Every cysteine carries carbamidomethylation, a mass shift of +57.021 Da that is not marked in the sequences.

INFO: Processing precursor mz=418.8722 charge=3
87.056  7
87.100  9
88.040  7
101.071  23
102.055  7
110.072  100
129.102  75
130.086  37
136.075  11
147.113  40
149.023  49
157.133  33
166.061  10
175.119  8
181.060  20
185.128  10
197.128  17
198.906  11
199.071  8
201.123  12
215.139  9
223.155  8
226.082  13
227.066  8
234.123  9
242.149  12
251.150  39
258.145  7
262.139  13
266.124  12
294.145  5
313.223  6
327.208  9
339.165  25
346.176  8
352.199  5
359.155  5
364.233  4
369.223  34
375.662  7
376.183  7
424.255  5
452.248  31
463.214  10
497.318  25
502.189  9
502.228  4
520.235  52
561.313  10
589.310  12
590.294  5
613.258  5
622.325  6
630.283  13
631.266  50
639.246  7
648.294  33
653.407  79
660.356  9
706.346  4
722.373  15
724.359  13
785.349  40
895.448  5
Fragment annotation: y1 +K (147.113) | y2 +D (262.139) | y3 +N (376.183) | y4 +S (463.214) | y5 +G (520.235) | y6 +Q (648.294) | y7 +H (785.349) | y1-H2O (129.102) | y1-NH3 (130.086) | y3-NH3 (359.155) | y5-H2O (502.228) | y6-H2O (630.283) | y6-NH3 (631.266) | b2-H2O (226.082) | b2-NH3 (227.066) | b3-H2O (339.165) | b4-H2O (452.248) | b5-H2O (589.310) | b5-NH3 (590.294) | a1 (101.071) | int LH-CO (223.155) | int LH (251.150) | int HQ (266.124) | int LLH (364.233) | imm. N (87.056) | imm. D (88.040) | imm. H (110.072)
Top candidate: QDLLHQGSNDK (99%)
Molecular formula: C51H83N17O20 | Theoretical neutral mass: 1253.6000 Da | Mass error: -4.2 ppm | Matched intensity: 57% | Bond coverage: 7 of 10 | Order not fixed by the main ion series: Q1-L4
Likely also present: AIGVKPPR, 2+, precursor 419.27. Ions: y1 (175.119) | b2 (185.128) | b3 (242.149) | y3 (369.223) | y4 (497.318) | y6 (653.407)

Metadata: The material is from Schistosoma mansoni. The sample: material: esophageal fragment of adult worm; time: adult, 45 days after mouse infection. The proteins underwent trypsin digestion. The mass spectrometer was Q Exactive HF.